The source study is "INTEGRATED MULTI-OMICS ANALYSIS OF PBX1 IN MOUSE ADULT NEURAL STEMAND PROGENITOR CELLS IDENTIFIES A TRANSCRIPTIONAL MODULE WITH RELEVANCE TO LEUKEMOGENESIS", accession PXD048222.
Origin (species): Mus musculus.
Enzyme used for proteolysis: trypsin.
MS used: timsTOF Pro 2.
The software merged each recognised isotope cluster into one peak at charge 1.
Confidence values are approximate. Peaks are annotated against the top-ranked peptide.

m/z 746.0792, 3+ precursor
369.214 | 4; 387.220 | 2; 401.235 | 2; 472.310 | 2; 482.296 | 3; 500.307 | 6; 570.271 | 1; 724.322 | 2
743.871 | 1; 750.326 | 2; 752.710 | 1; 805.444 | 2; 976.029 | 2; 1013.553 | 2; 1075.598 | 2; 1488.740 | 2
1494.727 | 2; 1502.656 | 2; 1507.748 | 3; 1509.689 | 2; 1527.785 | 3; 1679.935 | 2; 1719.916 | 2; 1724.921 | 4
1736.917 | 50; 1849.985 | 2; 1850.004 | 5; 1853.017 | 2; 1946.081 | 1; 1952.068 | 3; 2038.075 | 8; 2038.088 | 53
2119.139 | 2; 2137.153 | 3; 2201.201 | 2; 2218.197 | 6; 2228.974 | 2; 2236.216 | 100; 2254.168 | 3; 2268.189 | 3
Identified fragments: 369.214 is b4-H2O | 387.220 is b4 | 401.235 is VSTL internal | 472.310 is a5 | 482.296 is b5-H2O | 500.307 is b5 | 976.029 is y16 2+ | 1736.917 is y14 | 1850.004 is y15 | 2038.088 is y17 | 2119.139 is y18-H2O | 2137.153 is y18 | 2236.216 is p
Matches:
1. VVSTLPITHQD[Dehydrated]WLRGKEFK (very weak)
2. VVSTLPITHQDWLRGKE[Dehydrated]FK (very weak)
3. VVSTLPIT[Dehydrated]HQDWLRGKEFK (very weak)
These differ only in where the modification sits.